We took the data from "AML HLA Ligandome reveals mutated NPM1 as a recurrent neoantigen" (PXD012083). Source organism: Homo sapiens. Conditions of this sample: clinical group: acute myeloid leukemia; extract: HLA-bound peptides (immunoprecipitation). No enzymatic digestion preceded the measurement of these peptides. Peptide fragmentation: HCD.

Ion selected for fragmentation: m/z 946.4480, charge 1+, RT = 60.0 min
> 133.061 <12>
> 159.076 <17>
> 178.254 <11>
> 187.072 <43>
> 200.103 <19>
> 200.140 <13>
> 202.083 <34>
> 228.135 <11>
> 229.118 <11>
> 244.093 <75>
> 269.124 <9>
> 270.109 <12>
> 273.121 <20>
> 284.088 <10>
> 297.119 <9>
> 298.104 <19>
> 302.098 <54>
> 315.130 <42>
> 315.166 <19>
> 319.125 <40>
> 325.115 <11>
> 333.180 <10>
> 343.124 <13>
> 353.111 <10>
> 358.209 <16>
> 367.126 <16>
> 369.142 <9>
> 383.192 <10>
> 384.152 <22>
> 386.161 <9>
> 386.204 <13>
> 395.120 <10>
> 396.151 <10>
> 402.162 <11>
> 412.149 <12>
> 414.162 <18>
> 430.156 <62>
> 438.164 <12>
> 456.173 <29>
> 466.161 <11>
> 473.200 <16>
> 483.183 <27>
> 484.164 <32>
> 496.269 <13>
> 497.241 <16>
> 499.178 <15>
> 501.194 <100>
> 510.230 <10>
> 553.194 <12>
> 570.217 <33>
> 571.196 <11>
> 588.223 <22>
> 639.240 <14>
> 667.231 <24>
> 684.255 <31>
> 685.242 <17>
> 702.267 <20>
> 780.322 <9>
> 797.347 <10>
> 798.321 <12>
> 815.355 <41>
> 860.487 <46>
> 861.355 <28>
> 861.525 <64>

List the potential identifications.
DADQASNIL
Confidence: very high

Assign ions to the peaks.
b(5): 501.194
b(4): 430.156
b(3): 302.098
b(2): 187.072
ADQ internal: 315.130
b(8): 815.355
b(6)-H2O: 570.217
b(5)-NH3: 484.164
b(7)-H2O: 684.255
b(5)-H2O: 483.183
b(6): 588.223
ASN internal: 273.121
b(7): 702.267
SNI internal: 315.166
b(7)-NH3: 685.242
a(2): 159.076
a(5): 473.200
ASNI internal: 386.204
b(4)-H2O: 412.149
b(8)-NH3: 798.321
b(6)-NH3: 571.196
a(4): 402.162
b(8)-H2O: 797.347

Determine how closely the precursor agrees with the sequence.
The error is +0.4 ppm relative to the theoretical m/z of 946.4476.